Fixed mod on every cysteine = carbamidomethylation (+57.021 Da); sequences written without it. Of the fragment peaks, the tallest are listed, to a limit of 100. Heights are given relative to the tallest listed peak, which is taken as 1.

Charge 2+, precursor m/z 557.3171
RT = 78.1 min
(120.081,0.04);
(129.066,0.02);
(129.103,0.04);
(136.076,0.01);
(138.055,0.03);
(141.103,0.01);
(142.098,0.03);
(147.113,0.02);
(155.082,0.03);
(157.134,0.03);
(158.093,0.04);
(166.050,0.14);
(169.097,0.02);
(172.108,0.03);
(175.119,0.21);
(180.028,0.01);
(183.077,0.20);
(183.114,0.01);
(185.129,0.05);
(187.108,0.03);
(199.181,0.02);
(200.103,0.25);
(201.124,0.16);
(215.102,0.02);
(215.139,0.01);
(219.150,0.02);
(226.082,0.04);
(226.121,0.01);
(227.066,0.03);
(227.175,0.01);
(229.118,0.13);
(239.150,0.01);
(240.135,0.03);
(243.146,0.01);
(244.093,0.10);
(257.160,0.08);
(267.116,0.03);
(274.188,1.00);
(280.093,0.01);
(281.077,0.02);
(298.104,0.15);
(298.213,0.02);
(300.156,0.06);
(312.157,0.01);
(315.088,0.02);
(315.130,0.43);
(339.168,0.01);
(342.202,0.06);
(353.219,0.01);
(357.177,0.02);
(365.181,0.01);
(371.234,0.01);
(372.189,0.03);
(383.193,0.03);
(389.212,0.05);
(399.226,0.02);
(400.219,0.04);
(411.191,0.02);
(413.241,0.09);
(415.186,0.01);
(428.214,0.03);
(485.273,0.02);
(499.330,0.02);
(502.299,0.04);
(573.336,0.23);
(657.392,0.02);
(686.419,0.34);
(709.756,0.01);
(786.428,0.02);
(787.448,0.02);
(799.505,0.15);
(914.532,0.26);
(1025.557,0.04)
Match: AQDIIALDVR
ID confidence: secure, 99%
Modifications: none | Molecular formula: C48H84N14O16 | Mass error: +0.6 ppm | Intensity explained: 84% | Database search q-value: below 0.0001 | Protein's organism: Proteus mirabilis | Measured neutral mass: 1112.620 Da
Labelled peaks: 175.119 y1, 274.188 y2, 389.212 y3, 502.299 y4, 573.336 y5, 686.419 y6, 799.505 y7, 914.532 y8, 200.103 b2, 315.130 b3, 428.214 b4, 158.093 y1-NH3, 257.160 y2-NH3, 372.189 y3-NH3, 485.273 y4-NH3, 1025.557 y9-NH3, 183.077 b2-NH3, 298.104 b3-NH3, 411.191 b4-NH3, 172.108 a2, 400.219 a4, 157.134 internal-IA-CO, 185.129 internal-IA, 187.108 internal-DV-CO, 199.181 internal-II-CO, 201.124 internal-DI-CO, 215.102 internal-DV, 227.175 internal-II, 229.118 internal-DI, 244.093 internal-QD, 298.213 internal-IIA, 300.156 internal-ALD, 342.202 internal-DII, 357.177 internal-QDI, 399.226 internal-ALDV, 413.241 internal-DIIA

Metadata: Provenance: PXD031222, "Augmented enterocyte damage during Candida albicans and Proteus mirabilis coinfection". The study covers Candida albicans and Proteus mirabilis HI4320. Sample conditions: strain: HI4320; medium: KBM cell culture medium; treatment: none (unconditioned medium); time: 5 h. The protease used was trypsin. The experiment used Q Exactive HF as its mass spectrometer.